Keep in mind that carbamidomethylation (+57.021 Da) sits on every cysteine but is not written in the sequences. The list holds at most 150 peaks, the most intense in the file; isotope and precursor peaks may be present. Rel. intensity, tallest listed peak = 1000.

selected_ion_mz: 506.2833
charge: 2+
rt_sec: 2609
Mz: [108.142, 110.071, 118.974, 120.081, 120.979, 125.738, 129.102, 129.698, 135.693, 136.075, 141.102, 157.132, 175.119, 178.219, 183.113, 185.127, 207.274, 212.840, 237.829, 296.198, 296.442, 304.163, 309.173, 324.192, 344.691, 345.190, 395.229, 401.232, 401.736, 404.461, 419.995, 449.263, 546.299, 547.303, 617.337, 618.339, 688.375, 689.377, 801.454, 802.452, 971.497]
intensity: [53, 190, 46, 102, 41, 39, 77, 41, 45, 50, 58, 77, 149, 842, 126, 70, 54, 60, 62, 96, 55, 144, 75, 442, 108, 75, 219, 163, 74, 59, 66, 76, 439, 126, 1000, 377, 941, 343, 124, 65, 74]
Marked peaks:
| m/z | ion |
|---|---|
| 175.119 | y1 |
| 304.163 | y2 |
| 546.299 | y3 |
| 617.337 | y4 |
| 309.173 | y4^2 |
| 688.375 | y5 |
| 344.691 | y5^2 |
| 801.454 | y6 |
| 401.232 | y6^2 |
| 324.192 | b3 |
| 395.229 | b4 |
| 183.113 | a2 |
| 296.198 | a3 |
| 157.132 | internal LA-28 |
| 185.127 | internal LA |
| 345.190 | y5^2 13C |
| 401.736 | y6^2 13C |
| 547.303 | y3 13C |
| 618.339 | y4 13C |
| 689.377 | y5 13C |
| 802.452 | y6 13C |
Suggested sequence: (pyro)-QVLAAK(gg)ER
Probability: 99%
Modified residues: cyclisation to pyroglutamate on the N-terminus and a diglycine remnant of ubiquitin on K6 | Chemical formula: C43H74N14O14 | Monoisotopic mass: 1010.5509 Da | Error: +1.1 ppm | Bonds covered: 6 of 7 | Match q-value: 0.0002 | Taxon: Homo sapiens

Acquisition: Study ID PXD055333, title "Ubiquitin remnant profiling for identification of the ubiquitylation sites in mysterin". Material from Homo sapiens was analysed. Experimental condition: strain: HEK293T; material: cells; genotype: mysterin ATPase mutant (K2426A/K2775A) overexpression; extract: K-ε-GG ubiquitin remnant peptide enrichment. The peptides come from proteins digested with trypsin. MS2 spectra: HCD, acquired on Orbitrap Fusion Lumos.